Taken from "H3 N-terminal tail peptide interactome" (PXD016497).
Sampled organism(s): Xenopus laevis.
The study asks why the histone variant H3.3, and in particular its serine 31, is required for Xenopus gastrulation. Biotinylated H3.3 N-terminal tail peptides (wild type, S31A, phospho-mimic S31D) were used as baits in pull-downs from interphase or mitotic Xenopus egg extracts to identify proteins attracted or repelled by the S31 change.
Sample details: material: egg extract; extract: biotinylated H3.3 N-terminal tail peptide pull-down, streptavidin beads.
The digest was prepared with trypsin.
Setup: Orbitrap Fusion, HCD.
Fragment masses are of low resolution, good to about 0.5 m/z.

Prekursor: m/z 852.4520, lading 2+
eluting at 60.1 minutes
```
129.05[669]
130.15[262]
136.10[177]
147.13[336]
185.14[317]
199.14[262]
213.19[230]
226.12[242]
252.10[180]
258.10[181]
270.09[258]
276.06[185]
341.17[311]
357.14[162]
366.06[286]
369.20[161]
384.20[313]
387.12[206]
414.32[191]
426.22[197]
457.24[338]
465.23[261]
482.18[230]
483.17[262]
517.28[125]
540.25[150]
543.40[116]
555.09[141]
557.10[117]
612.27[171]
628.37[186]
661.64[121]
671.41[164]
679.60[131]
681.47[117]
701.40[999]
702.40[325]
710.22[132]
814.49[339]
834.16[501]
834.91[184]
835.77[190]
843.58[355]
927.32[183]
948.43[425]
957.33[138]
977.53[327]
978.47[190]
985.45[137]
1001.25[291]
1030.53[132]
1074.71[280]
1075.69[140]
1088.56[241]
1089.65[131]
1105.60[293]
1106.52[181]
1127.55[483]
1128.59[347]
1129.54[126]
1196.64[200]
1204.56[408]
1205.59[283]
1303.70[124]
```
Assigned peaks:
* 147.13 = y1 +K
* 276.06 = y2 +E
* 517.28 = y4 +LQ
* 701.40 = y6 +PS
* 814.49 = y7 +L
* 977.53 = y8 +Y
* 1105.60 = y9 +Q
* 1204.56 = y10 +V
* 1303.70 = y11 +V
* 129.05 = y1-H2O
* 1088.56 = y9-NH3
* 226.12 = b2-NH3
* 384.20 = b4-NH3
* 482.18 = b5-H2O
* 483.17 = b5-NH3
* 985.45 = b9-H2O
* 843.58 = p-H2O++
* 136.10 = immonium Y
* 702.40 = y6 M+1
* 978.47 = y8 M+1
* 1089.65 = y9-NH3 M+1
* 1106.52 = y9 M+1
* 1205.59 = y10 M+1
Assignment: QNGTVVQYLPSLQEK
Assignment confidence: firm
Close rivals: none in contention
PTMs: none
Formula: C75H122N20O25
Monoisotopic mass: 1702.8890 Da
Cleavages seen: 9 of 14
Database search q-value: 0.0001
Order not fixed by the main ion series: Q1-T4, P10-S11, L12-Q13